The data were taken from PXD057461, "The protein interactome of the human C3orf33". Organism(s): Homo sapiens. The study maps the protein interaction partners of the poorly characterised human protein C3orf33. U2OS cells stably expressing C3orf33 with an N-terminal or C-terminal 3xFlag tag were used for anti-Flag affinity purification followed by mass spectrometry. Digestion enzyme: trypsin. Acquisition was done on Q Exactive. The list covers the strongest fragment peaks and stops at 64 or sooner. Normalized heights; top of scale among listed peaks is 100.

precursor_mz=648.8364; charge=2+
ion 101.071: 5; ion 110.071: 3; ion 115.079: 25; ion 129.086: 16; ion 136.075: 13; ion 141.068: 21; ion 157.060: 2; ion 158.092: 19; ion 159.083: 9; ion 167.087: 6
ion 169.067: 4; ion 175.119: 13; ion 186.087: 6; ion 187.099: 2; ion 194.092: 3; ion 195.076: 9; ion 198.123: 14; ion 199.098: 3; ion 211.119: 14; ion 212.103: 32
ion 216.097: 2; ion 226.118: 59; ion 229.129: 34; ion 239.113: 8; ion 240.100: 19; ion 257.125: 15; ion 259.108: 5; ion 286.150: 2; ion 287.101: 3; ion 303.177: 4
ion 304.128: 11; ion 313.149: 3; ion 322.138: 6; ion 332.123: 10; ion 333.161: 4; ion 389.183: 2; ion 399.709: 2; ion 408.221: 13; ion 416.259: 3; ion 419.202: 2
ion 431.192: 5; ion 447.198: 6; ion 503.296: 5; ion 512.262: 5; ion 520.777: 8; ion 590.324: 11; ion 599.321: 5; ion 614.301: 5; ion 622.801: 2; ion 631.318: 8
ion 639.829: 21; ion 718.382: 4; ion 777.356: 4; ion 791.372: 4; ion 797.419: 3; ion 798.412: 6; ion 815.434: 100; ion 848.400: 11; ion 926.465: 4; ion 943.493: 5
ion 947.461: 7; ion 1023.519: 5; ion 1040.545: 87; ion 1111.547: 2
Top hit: (+57.02)-QAPQPQSSLQR
Assignment confidence: 85%
Modified residues: carbamidomethylation on the N-terminus | Elemental formula: C53H89N19O19 | Monoisotopic mass: 1295.6582 Da | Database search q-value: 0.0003 | Protein match: Transcriptional repressor p66-beta (GATAD2B, Q8WXI9) | Measured neutral mass: 1295.658 Da | Residues whose order the peaks leave open: none
Fragment annotation:
ion 101.071: 5 Q immonium; ion 110.071: 3 unassigned; ion 115.079: 25 unassigned; ion 129.086: 16 unassigned; ion 136.075: 13 unassigned; ion 141.068: 21 unassigned; ion 157.060: 2 unassigned; ion 158.092: 19 a1; ion 159.083: 9 unassigned; ion 167.087: 6 unassigned
ion 169.067: 4 unassigned; ion 175.119: 13 y1; ion 186.087: 6 b1; ion 187.099: 2 unassigned; ion 194.092: 3 unassigned; ion 195.076: 9 unassigned; ion 198.123: 14 internal-PQ-CO; ion 199.098: 3 unassigned; ion 211.119: 14 unassigned; ion 212.103: 32 unassigned
ion 216.097: 2 internal-QS; ion 226.118: 59 internal-PQ; ion 229.129: 34 a2; ion 239.113: 8 b2-H2O; ion 240.100: 19 b2-NH3; ion 257.125: 15 b2; ion 259.108: 5 unassigned; ion 286.150: 2 y2-NH3; ion 287.101: 3 unassigned; ion 303.177: 4 y2
ion 304.128: 11 unassigned; ion 313.149: 3 internal-PQS; ion 322.138: 6 unassigned; ion 332.123: 10 unassigned; ion 333.161: 4 unassigned; ion 389.183: 2 unassigned; ion 399.709: 2 y7-NH3(2+); ion 408.221: 13 y7(2+); ion 416.259: 3 y3; ion 419.202: 2 unassigned
ion 431.192: 5 unassigned; ion 447.198: 6 unassigned; ion 503.296: 5 y4; ion 512.262: 5 y9-NH3(2+); ion 520.777: 8 y9(2+); ion 590.324: 11 y5; ion 599.321: 5 unassigned; ion 614.301: 5 unassigned; ion 622.801: 2 unassigned; ion 631.318: 8 unassigned
ion 639.829: 21 p-H2O(2+); ion 718.382: 4 y6; ion 777.356: 4 b7-NH3; ion 791.372: 4 unassigned; ion 797.419: 3 y7-H2O; ion 798.412: 6 y7-NH3; ion 815.434: 100 y7; ion 848.400: 11 unassigned; ion 926.465: 4 y8-NH3; ion 943.493: 5 y8
ion 947.461: 7 unassigned; ion 1023.519: 5 y9-NH3; ion 1040.545: 87 y9; ion 1111.547: 2 unassigned